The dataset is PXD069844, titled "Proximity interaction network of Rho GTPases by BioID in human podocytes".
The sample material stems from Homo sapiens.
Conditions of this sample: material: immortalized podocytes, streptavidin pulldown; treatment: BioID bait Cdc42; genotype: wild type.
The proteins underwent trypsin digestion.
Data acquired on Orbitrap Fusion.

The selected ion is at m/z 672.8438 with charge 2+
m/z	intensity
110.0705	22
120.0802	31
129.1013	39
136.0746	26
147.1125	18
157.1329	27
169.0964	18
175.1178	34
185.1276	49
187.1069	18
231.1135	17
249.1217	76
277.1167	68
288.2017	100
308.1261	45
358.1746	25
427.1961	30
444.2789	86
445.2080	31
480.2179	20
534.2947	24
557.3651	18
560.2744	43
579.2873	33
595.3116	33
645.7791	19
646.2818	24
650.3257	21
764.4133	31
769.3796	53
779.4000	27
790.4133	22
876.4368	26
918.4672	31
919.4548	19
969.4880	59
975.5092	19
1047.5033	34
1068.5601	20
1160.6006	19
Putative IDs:
* EFVSISSPAHVAT (90%)
Elemental formula: C60H93N15O20; Theoretical neutral mass: 1343.6721 Da; Precursor error: +0.7 ppm; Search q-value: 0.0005; Protein: E3 ubiquitin-protein ligase CBL (CBL, P22681); Position in protein: 894-906; Organism: Homo sapiens; Precursor neutral mass: 1343.673 Da; Residues the ladder does not order: E1-F2, S4-I5, P8-A9, H10-T13
Labelled peaks:
110.0705	imm. H
120.0802	imm. F
249.1217	a2
277.1167	b2
358.1746	b3-H2O
445.2080	b4-H2O
595.3116	y6
769.3796	y8
918.4672	b9
969.4880	y10
1068.5601	y11